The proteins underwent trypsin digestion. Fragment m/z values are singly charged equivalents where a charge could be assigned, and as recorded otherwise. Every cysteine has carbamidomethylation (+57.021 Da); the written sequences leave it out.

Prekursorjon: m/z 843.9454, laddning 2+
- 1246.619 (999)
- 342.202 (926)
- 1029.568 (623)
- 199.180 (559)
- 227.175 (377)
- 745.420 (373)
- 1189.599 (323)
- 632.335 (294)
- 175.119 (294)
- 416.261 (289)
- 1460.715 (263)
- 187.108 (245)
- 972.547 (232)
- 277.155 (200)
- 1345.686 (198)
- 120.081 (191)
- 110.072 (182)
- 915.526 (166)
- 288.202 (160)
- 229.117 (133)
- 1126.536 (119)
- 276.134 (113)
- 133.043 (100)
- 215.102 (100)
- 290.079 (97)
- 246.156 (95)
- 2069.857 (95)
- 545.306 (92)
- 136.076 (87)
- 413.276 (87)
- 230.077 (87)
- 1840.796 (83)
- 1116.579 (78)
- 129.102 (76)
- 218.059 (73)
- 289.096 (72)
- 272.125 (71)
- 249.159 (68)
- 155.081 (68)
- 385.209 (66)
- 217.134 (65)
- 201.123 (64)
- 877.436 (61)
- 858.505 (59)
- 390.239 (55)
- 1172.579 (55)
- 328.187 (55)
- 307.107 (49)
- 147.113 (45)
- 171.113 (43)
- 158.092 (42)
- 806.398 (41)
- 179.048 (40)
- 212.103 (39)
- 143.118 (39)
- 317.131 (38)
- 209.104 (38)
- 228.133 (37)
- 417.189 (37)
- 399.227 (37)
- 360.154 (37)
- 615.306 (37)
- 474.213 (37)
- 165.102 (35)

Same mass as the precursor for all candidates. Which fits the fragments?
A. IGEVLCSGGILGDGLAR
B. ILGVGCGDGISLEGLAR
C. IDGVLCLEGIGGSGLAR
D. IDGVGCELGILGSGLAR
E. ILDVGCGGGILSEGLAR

The answer is E. Matched b and y ions: 5 for A, 9 for B, 7 for C, 5 for D and 16 for E.

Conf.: 99%
Assigned peaks:
y1	175.119
y2	246.156
y4	416.261
y5	545.306
y6	632.335
y7	745.420
y8	858.505
y9	915.526
y10	972.547
y11	1029.568
y12	1189.599
y13	1246.619
y14	1345.686
y15	1460.715
b2	227.175
b3	342.202
y1-17	158.092
y6-17	615.306
y12-17	1172.579
a2	199.180
int. GI-28	143.118
int. GI	171.113
int. DV-28	187.108
int. LS	201.123
int. DV	215.102
int. GC	218.059
int. GGI	228.133
int. LD	229.117
int. DVG	272.125
int. LDV	328.187
int. LDVG	385.209
imm(C(cam))	133.043